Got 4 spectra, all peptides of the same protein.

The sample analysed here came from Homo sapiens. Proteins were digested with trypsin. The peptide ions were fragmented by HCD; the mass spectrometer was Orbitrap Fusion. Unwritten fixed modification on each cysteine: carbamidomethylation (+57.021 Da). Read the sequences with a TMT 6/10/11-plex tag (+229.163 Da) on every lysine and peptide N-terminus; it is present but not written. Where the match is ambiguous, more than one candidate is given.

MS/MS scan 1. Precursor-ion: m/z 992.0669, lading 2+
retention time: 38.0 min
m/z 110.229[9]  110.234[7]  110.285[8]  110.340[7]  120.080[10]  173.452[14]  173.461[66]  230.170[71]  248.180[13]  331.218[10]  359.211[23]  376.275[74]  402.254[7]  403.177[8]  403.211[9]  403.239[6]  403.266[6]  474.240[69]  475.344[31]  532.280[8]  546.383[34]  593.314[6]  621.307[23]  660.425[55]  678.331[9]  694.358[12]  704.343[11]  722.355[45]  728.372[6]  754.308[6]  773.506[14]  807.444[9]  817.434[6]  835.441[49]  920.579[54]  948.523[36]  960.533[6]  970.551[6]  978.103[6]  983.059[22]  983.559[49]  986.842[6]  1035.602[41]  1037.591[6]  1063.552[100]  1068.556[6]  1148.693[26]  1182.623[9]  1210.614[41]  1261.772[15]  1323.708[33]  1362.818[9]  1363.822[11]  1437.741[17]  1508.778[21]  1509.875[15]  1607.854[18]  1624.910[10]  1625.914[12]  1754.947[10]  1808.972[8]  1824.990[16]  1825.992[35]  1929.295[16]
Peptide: EDFTLLDFINAVK
Probability: 99%
Not ruled out: none close
Explained peaks: 1063.55 (b(7)+), 376.28 (y(1)+), 230.17 (tag ion), 474.24 (b(2)+), 660.43 (y(4)+), 920.58 (y(6)+), 983.56 (parent-NH3++), 835.44 (b(5)+), 722.36 (b(4)+), 1210.61 (b(8)+), 1035.60 (y(7)+), 948.52 (b(6)+), 546.38 (y(3)+), 1323.71 (b(9)+), 475.34 (y(2)+), 1148.69 (y(8)+), 359.21 (b(1)+), 621.31 (b(3)+), 983.06 (parent-H2O++), 1508.78 (b(11)+), 1607.85 (b(12)+), 1437.74 (b(10)+), 1509.88 (y(11)+), 1261.77 (y(9)+), 773.51 (y(5)+), 694.36 (a(4)+), 1625.91 (y(12)+ isotope), 1363.82 (y(10)+ isotope), 704.34 (b(4)-H2O+), 331.22 (a(1)+), 120.08 (imm. F), 1624.91 (y(12)+), 1182.62 (a(8)+), 807.44 (a(5)+), 1362.82 (y(10)+), 593.31 (a(3)+), 817.43 (b(5)-H2O+)

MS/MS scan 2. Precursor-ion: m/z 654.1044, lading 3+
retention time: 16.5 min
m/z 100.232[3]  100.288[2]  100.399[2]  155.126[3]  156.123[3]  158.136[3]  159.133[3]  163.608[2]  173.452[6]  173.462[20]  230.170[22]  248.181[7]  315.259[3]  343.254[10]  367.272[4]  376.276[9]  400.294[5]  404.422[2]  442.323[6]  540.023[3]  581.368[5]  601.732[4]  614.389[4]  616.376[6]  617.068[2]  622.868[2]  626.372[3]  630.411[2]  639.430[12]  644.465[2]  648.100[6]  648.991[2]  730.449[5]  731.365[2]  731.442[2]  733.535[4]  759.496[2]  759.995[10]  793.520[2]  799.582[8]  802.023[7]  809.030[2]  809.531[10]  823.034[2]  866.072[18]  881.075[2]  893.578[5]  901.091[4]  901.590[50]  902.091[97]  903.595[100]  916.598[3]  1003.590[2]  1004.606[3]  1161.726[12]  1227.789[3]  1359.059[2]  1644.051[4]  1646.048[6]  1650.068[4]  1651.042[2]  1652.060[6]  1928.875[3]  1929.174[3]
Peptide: LVKPTTEKK
Probability: 99%
Not ruled out: none close
Explained peaks: 230.17 (tag ion), 1161.73 (y(6)+), 760.00 (y(7)++), 343.25 (b(1)+), 809.53 (y(8)++), 376.28 (y(1)+), 799.58 (b(3)+), 442.32 (b(2)+), 648.10 (parent-H2O+++), 400.29 (b(3)++), 581.37 (y(6)++), 614.39 (b(7)++), 367.27 (y(2)++), 733.54 (y(2)+), 315.26 (a(1)+), 540.02 (y(8)+++)

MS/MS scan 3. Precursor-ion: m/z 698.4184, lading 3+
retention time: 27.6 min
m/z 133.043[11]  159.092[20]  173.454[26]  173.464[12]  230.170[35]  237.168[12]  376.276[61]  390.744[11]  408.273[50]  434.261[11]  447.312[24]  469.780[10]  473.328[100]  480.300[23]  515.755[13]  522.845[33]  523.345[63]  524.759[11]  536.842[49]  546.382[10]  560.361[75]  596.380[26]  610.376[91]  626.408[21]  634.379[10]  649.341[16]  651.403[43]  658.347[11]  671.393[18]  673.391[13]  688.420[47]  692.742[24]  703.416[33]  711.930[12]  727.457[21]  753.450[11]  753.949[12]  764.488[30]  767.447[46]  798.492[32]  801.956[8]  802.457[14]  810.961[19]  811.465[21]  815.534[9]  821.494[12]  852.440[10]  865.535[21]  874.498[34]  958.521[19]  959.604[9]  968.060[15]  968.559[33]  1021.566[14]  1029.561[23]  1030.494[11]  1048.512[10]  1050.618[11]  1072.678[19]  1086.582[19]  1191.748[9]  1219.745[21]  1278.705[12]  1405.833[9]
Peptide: LKDGSLFWQSPK
Probability: 99%
Not ruled out: none close
Explained peaks: 473.33 (y(2)+), 610.38 (b(7)++), 560.36 (y(3)+), 376.28 (y(1)+), 408.27 (b(3)++), 536.84 (b(6)++), 688.42 (y(4)+), 767.45 (b(9)++), 230.17 (tag ion), 874.50 (y(5)+), 703.42 (b(8)++), 692.74 (parent-NH3+++), 480.30 (b(5)++), 1219.75 (b(7)+), 811.47 (b(10)++ isotope), 159.09 (imm. W), 810.96 (b(10)++), 1072.68 (b(6)+), 671.39 (y(4)-NH3+), 1021.57 (y(6)+), 802.46 (b(10)-H2O++ isotope), 1278.71 (y(9)+), 237.17 (y(2)++), 1191.75 (a(7)+), 815.53 (b(3)+), 1405.83 (b(8)+), 801.96 (b(10)-H2O++)

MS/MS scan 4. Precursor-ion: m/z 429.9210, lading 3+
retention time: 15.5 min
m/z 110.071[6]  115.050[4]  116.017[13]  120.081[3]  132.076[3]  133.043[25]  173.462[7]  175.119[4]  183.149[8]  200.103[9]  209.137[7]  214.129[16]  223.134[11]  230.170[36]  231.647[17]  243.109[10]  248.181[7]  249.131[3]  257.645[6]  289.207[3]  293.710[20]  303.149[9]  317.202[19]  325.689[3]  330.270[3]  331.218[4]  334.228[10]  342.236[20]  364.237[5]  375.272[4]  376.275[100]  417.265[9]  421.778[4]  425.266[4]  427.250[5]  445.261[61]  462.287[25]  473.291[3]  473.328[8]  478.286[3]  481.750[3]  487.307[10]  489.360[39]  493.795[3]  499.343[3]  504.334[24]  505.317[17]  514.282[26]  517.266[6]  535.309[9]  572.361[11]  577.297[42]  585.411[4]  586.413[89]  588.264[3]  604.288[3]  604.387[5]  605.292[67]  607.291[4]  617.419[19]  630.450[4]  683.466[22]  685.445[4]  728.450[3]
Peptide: SQCPPIK
Probability: 99%
Not ruled out: none close
Explained peaks: 376.28 (y(1)+), 586.41 (y(3)+), 605.29 (b(3)+), 445.26 (b(2)+), 577.30 (a(3)+), 489.36 (y(2)+), 230.17 (tag ion), 133.04 (imm. C(cam)), 683.47 (y(4)+), 293.71 (y(3)++), 342.24 (y(4)++), 317.20 (b(1)+), 417.27 (a(2)+), 427.25 (b(2)-H2O+), 588.26 (b(3)-NH3+), 289.21 (a(1)+)

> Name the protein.
Ubiquitin-like modifier-activating enzyme 6 (UBA6, A0AVT1).

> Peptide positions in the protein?
SQCPPIK (176-182), LKDGSLFWQSPK (728-739), EDFTLLDFINAVK (964-976), LVKPTTEKK (1012-1020).

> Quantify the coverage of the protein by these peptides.
The peptides cover 41 of the 1052 residues, i.e. 4%.